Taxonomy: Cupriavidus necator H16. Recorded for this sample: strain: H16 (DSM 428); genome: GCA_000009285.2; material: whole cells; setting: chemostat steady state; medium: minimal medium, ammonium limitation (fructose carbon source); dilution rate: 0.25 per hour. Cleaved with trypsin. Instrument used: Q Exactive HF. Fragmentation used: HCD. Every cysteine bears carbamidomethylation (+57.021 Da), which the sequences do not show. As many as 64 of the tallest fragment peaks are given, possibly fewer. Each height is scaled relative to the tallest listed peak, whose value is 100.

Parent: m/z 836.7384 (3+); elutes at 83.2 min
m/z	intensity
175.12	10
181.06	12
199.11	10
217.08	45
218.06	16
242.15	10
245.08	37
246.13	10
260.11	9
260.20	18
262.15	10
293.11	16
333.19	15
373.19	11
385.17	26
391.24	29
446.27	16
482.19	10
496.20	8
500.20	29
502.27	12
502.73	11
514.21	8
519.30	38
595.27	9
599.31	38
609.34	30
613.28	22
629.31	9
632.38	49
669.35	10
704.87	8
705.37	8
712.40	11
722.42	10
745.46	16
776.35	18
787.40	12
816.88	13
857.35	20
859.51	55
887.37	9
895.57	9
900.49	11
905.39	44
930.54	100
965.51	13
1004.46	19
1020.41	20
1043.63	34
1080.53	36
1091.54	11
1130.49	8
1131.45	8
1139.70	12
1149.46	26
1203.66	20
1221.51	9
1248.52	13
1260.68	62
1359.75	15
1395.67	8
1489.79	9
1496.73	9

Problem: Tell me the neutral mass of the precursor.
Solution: The neutral mass is 2507.193 Da, from (m/z − 1.00728) × 3.

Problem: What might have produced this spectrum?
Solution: DEPTADDLYEVGCIANILQMLK (0.99)

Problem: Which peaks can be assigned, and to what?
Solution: 930.54: y8, 1260.68: y11, 859.51: y7, 632.38: y5, 217.08: a2, 519.30: y4, 245.08: b2, 1043.63: y9, 391.24: y3, 500.20: internal-PTADD, 385.17: internal-PTAD, 1149.46: b10, 613.28: internal-PTADDL, 1203.66: y10, 857.35: b8, 1020.41: b9, 260.20: y2, 745.46: y6, 293.11: internal-YE, 218.06: internal-GC, 1359.75: y12, 1248.52: b11, 502.27: y4-NH3, 242.15: internal-LQ, 199.11: internal-PT, 514.21: b5, 496.20: b5-H2O, 1131.45: b10-H2O
Another precursor seems to contribute: AMGLDSVLIITDSLDENLYLASR/3 at m/z 837.10, with 175.12: y1, 260.11: b3, 262.15: y2, 333.19: y3, 373.19: b4, 446.27: y4, 609.34: y5, 722.42: y6, 787.40: b8, 900.49: b9, 965.51: y8, 1080.53: y9, 1395.67: y12, 1496.73: y13